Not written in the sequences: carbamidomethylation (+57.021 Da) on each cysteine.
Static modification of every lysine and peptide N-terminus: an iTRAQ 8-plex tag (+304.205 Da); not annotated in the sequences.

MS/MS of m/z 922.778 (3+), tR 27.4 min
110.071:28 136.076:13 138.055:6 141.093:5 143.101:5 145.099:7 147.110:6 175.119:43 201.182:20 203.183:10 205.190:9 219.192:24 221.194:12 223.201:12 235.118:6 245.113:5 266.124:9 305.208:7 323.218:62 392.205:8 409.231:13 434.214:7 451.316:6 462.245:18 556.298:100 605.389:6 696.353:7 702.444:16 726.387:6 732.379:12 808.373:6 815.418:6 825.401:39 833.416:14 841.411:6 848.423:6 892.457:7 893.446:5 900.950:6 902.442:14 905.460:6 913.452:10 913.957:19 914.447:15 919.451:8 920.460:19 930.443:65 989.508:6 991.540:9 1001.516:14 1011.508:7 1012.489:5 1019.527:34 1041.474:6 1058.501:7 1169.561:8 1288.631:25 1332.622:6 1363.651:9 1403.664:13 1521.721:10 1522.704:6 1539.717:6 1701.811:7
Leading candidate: ASQQETGYYAPAHQPGAAGDWTR - highly likely, 90%
Modifications: only the fixed ones
Elemental formula: C114[13C]7H176N35[15N]O39
Calculated mass: 2765.3101 Da
Backbone bonds with an ion: 5 of 22
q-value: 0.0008
Precursor neutral mass: 2765.312 Da
Specificity: one end was not made by the enzyme
Residues whose order the peaks leave open: A1-A10, P11-H13, P15-D20, W21-T22
Fragment annotation: y9 = 930.443 | y1 = 175.119 | imm H = 110.071 | y3 = 462.245 | imm Y = 136.076 | b10 = 1403.664 | y13 = 1363.651 | y10 = 1058.501 | internal PAHQ = 434.214 | y10-NH3 = 1041.474

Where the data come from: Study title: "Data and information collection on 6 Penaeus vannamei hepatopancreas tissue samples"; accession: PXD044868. Origin (species): Penaeus vannamei. Sample conditions: material: hepatopancreas; treatment: white spot syndrome virus infection; time: 12 h post infection. The digestion used trypsin. Tandem mass spectra were obtained on Q Exactive HF.